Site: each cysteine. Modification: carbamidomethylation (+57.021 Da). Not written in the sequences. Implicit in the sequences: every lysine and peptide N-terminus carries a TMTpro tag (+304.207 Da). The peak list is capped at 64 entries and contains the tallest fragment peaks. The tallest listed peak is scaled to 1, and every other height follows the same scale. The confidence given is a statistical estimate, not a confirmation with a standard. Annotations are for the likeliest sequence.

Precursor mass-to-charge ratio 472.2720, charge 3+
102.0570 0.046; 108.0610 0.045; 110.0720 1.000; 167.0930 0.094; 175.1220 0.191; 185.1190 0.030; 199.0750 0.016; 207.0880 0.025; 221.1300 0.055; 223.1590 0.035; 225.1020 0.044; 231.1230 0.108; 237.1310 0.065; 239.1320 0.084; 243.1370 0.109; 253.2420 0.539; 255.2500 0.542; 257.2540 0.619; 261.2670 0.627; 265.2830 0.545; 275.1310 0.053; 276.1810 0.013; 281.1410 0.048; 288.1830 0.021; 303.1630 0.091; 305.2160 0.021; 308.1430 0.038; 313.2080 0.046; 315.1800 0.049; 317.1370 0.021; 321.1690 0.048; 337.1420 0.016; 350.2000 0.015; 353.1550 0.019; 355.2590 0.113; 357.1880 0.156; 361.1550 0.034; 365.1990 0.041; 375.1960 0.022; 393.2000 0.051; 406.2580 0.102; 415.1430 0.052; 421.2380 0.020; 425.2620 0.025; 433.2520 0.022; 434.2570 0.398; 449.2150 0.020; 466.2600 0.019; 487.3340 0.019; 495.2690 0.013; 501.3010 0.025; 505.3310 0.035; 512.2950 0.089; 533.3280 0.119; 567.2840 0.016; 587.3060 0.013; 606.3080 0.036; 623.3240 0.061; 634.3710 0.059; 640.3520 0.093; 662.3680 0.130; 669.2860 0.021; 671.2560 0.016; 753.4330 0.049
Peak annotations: [(425.2620, "y3"), (512.2950, "y4"), (640.3520, "y5"), (753.4330, "y6"), (434.2570, "b1"), (533.3280, "b2"), (662.3680, "b3"), (495.2690, "y4-NH3"), (623.3240, "y5-NH3"), (406.2580, "a1"), (505.3310, "a2"), (634.3710, "a3"), (353.1550, "internal QSH"), (110.0720, "Imm-H"), (305.2160, "cleaved tag")]
Rank 1: EVEIQSHLR - firm
Molecular formula: C55[13C]7H104N16[15N]2O19
Bonds covered: 6 of 8
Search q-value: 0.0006

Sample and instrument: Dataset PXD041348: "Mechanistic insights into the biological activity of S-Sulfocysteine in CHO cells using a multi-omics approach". Derived from Cricetulus griseus. Sample conditions: run type: fraction series; strain: CHO-K1 GS; material: cells; extract: tryptic peptides, high pH reversed-phase fraction; fraction: fraction 2. The proteins had been digested by trypsin. Instrument = timsTOF Pro.